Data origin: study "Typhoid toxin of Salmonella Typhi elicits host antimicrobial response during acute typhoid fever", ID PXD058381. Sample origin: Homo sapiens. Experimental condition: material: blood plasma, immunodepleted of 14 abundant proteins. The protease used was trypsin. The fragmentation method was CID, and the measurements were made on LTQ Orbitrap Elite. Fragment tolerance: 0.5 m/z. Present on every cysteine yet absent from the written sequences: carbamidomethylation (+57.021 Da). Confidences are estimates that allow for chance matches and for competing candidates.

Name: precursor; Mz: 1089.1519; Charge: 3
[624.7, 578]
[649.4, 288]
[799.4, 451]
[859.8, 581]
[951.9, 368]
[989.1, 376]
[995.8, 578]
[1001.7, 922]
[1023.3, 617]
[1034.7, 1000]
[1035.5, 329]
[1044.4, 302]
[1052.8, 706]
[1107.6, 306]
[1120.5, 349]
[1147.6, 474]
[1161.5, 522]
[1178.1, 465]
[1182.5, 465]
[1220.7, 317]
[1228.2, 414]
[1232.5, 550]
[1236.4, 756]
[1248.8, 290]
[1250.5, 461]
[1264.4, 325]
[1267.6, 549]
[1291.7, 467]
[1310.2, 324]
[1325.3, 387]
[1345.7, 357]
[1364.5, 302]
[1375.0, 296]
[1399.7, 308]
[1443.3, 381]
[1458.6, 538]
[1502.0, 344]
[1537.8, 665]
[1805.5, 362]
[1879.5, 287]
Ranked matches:
* VYPGEQYTYMLLATEEQSPGEGDGNCVTR at M+1 (80%)
* VYPGEQYTYMLLATEEQ[Deamidated]SPGEGDGNCVTR (10%)
A deamidated peptide is hard to tell from a heavier isotope of the unmodified one.
Taxon: Homo sapiens | Precursor neutral mass: 3264.434 Da (M+1 peak)
Annotated peaks (best match): 649.4 = y5; 1161.5 = y11; 1248.8 = y12 +S; 1502.0 = y27^2+; 1232.5 = b10; 1345.7 = b11 +L; 1458.6 = b12 +L; 1052.8 = b18^2+; 1120.5 = b20-H2O^2+